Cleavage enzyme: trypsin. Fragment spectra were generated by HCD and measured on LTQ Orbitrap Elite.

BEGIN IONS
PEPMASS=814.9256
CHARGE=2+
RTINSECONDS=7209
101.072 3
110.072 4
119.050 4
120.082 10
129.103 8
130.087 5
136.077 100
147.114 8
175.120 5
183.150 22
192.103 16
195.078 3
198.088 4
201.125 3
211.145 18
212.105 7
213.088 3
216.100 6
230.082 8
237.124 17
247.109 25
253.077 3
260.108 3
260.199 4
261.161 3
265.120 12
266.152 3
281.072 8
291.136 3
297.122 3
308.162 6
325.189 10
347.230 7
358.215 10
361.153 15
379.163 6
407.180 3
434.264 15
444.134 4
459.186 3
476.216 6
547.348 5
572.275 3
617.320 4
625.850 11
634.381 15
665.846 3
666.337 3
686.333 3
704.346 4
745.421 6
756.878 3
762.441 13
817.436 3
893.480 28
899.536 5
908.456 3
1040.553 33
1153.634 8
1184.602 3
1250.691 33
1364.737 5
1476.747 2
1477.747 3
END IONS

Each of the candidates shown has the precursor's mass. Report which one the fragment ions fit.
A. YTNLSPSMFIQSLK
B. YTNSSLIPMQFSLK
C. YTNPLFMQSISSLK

It's C: YTNPLFMQSISSLK.

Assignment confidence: 99%
Peak identities: 101.072 is Imm-Q; 120.082 is Imm-F; 129.103 is y1-H2O; 130.087 is y1-NH3; 136.077 is Imm-Y; 147.114 is y1; 183.150 is int(PL-CO); 198.088 is int(TN-H2O); 201.125 is int(SI); 211.145 is int(PL); 212.105 is int(NP); 216.100 is int(TN); 237.124 is a2; 247.109 is b2-H2O; 260.108 is int(MQ); 260.199 is y2; 261.161 is int(LF); 265.120 is b2; 325.189 is int(NPL); 347.230 is y3; 358.215 is int(PLF); 361.153 is b3-H2O; 379.163 is b3; 407.180 is int(FMQ); 434.264 is y4; 459.186 is b4-NH3; 476.216 is b4; 547.348 is y5; 572.275 is b5-NH3; 617.320 is int(PLFMQ); 625.850 is y11(2+); 634.381 is y6; 704.346 is int(PLFMQS); 745.421 is y7-NH3; 762.441 is y7; 893.480 is y8; 1040.553 is y9; 1153.634 is y10; 1250.691 is y11; 1364.737 is y12